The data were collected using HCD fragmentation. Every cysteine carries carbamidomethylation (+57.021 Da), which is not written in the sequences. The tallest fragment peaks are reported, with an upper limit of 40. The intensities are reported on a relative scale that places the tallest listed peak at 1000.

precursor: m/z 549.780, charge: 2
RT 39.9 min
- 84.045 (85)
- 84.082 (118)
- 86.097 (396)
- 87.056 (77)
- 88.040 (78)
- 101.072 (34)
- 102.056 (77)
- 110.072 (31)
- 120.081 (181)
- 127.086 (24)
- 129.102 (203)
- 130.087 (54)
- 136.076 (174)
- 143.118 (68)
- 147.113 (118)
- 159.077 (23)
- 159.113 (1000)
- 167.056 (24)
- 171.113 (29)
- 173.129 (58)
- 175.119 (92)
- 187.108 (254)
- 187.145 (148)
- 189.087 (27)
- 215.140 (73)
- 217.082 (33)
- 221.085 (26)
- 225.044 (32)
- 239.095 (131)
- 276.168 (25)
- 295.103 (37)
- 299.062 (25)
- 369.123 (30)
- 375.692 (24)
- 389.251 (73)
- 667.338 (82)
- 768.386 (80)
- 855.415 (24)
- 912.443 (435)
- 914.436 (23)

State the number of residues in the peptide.
10 residues long.

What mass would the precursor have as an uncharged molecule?
1097.545 Da. Working: subtract the proton mass 1.00728 from the m/z, then multiply by 2.

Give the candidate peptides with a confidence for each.
SVGSTYDITR
Conf.: 90%
Other possibilities: none

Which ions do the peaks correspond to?
a2 (159.11), y8 (912.44), imm. L/I (86.10), b2 (187.11), imm. Y (136.08), internal IT-CO (187.15), y1 (175.12), y5 (667.34), y6 (768.39), imm. D (88.04), internal IT (215.14), y3 (389.25), internal ST (189.09), y2 (276.17), y6-H2O++ (375.69), y7 (855.42)

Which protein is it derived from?
Protein PRRC1 (PRRC1, Q96M27), residues 134 to 143.

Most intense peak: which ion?
What appears at m/z 159.113 is a2, namely the first 2 residues (SV), charge 1+, minus CO.